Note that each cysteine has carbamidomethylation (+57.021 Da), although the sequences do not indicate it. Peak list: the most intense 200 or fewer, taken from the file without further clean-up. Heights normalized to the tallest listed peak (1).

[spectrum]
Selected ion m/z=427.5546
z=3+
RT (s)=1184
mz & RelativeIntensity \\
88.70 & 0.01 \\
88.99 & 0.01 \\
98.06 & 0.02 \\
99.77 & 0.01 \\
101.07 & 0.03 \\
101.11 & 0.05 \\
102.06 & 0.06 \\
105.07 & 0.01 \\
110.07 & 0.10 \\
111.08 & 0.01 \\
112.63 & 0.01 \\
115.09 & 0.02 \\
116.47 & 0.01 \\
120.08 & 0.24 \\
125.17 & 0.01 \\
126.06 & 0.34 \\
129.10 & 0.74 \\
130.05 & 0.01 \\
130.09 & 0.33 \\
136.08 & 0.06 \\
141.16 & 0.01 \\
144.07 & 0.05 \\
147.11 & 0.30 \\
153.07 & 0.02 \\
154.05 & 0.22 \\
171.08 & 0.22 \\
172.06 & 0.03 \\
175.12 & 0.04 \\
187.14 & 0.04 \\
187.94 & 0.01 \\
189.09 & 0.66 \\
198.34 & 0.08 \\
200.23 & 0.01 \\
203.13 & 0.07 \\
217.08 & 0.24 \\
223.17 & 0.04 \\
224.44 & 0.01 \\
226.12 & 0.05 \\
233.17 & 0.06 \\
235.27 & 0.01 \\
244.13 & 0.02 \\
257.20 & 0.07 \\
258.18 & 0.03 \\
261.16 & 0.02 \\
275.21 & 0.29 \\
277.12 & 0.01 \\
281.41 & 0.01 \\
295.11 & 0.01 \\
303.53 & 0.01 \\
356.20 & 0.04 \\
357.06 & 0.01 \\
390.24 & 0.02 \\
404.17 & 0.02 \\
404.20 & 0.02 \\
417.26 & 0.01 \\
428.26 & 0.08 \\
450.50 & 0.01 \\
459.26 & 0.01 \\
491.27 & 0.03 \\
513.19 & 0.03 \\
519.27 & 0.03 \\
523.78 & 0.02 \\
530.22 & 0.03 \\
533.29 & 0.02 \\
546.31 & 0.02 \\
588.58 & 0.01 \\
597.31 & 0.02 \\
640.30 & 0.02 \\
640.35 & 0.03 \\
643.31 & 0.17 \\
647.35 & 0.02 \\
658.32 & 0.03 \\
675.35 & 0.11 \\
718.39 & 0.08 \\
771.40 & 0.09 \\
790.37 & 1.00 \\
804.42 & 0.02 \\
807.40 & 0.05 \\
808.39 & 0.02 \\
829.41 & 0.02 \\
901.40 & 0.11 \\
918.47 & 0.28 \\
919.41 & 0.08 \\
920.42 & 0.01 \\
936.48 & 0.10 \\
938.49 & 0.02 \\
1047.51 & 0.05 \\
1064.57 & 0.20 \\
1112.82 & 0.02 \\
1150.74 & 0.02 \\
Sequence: SEFIREEDKK
Certainty: 0.99
Modified residues: none; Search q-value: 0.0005; Observed mass: 1279.642 Da
Identified fragments:
m/z 101.11: imm. K
m/z 102.06: imm. E
m/z 120.08: imm. F
m/z 129.10: y1-H2O
m/z 130.09: y1-NH3
m/z 147.11: y1
m/z 189.09: a2
m/z 217.08: b2
m/z 257.20: y2-H2O
m/z 258.18: y2-NH3
m/z 275.21: y2
m/z 390.24: y3
m/z 417.26: internal FIR
m/z 459.26: y7++
m/z 523.78: y8-H2O++
m/z 530.22: internal REED
m/z 546.31: internal EFIR
m/z 597.31: y9++
m/z 804.42: y6
m/z 1064.57: y8

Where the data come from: The analysed material came from Schistosoma mansoni. Sample conditions: material: esophageal fragment; time: adult, 45 days after mouse infection. The protease used was trypsin.